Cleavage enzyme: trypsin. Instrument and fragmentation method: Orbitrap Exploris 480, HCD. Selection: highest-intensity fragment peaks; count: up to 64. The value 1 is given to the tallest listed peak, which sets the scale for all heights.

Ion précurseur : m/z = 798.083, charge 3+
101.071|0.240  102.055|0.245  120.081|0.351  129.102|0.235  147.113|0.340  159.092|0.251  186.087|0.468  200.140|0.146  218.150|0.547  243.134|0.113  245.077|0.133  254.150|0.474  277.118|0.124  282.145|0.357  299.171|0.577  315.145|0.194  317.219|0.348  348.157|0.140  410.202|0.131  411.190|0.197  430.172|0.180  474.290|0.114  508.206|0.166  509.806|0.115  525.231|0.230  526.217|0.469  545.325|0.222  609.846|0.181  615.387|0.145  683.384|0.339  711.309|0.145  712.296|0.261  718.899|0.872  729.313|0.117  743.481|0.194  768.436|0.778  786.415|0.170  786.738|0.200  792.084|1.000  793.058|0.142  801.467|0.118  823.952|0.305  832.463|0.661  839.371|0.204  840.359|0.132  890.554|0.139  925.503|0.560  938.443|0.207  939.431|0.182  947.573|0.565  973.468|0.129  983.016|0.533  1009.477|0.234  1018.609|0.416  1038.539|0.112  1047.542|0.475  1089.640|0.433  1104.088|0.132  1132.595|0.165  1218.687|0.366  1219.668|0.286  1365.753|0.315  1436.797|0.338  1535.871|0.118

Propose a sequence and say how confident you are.
QGIEDWQVAFEAAGFKNAIVAK
Probability correct: 0.99

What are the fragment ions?
101.07  a1
102.06  E immonium
120.08  F immonium
129.10  y1-H2O
147.11  y1
159.09  W immonium
186.09  b2
200.14  y2-H2O
218.15  y2
243.13  internal IE
245.08  internal ED
277.12  internal FE
282.15  b3-NH3
299.17  b3
315.15  internal WQ
317.22  y3
348.16  internal AFE
410.20  b4-H2O
411.19  b4-NH3
430.17  internal DWQ
474.29  y9²⁺
509.81  y10²⁺
525.23  b5-H2O
526.22  b5-NH3
545.33  y11²⁺
609.85  y12²⁺
615.39  y6
683.38  y13²⁺
711.31  b6-H2O
712.30  b6-NH3
718.90  y14²⁺
729.31  b6
743.48  y7
768.44  y15²⁺
792.08  precursor-H2O³⁺
823.95  y16-NH3²⁺
832.46  y16²⁺
839.37  b7-H2O
840.36  b7-NH3
890.55  y8
925.50  y17²⁺
938.44  b8-H2O
939.43  b8-NH3
947.57  y9
973.47  b18-NH3²⁺
983.02  y18²⁺
1009.48  b9-H2O
1018.61  y10
1038.54  y19-H2O²⁺
1047.54  y19²⁺
1089.64  y11
1104.09  y20²⁺
1132.60  y21²⁺
1218.69  y12
1365.75  y13
1436.80  y14
1535.87  y15